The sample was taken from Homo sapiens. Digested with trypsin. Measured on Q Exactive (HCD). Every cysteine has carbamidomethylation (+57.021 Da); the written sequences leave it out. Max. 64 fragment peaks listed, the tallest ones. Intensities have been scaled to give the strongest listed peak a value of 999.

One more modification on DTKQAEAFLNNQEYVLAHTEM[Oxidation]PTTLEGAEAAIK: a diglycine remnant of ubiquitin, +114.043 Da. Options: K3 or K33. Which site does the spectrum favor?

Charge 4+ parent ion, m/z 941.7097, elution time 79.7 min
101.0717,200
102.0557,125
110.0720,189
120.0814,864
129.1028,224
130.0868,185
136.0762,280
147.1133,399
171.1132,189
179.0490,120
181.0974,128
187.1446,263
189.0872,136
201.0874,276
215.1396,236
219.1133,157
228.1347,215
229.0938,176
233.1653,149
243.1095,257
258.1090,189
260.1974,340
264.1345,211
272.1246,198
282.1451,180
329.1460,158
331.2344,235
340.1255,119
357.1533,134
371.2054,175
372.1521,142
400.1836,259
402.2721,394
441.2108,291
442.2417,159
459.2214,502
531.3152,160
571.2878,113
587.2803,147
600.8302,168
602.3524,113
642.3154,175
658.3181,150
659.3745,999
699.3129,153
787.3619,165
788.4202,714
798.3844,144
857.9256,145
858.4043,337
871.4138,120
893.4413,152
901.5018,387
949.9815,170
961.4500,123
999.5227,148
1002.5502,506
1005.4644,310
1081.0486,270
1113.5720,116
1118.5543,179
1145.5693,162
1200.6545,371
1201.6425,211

Ion evidence (y7 at 659.3745, y8 at 788.4202 and y10 at 1002.5502) fits K3, not K33. The modification sits at K3, so the peptide is DTK[GG]QAEAFLNNQEYVLAHTEM[Oxidation]PTTLEGAEAAIK.

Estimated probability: 0.99
Fragment ions: immonium Q at 101.0717; immonium E at 102.0557; immonium H at 110.0720; immonium F at 120.0814; y1-18 at 129.1028; y1-17 at 130.0868; immonium Y at 136.0762; y1 at 147.1133; int(TL-28) at 187.1446; a2 at 189.0872; int(AE) at 201.0874; int(TL) at 215.1396; int(AF) at 219.1133; int(LN) at 228.1347; int(NN) at 229.0938; int(NQ) at 243.1095; int(QE) at 258.1090; y2 at 260.1974; int(AEA) at 272.1246; int(QAE) at 329.1460; y3 at 331.2344; int(NNQ) at 357.1533; int(K[GG]Q) at 371.2054; int(NQE) at 372.1521; int(QAEA) at 400.1836; y4 at 402.2721; b3-18 at 441.2108; int(K[GG]QA) at 442.2417; b3 at 459.2214; y5 at 531.3152; int(K[GG]QAE) at 571.2878; b4 at 587.2803; y12(2+) at 600.8302; y6 at 602.3524; b5 at 658.3181; y7 at 659.3745; b6 at 787.3619; y8 at 788.4202; y16(2+) at 857.9256; b7 at 858.4043; y17(2+) at 893.4413; y9 at 901.5018; y18(2+) at 949.9815; y19(2+) at 999.5227; y10 at 1002.5502; b8 at 1005.4644; y20(2+) at 1081.0486; y21-64(2+) at 1113.5720; b9 at 1118.5543; y21(2+) at 1145.5693; y12 at 1200.6545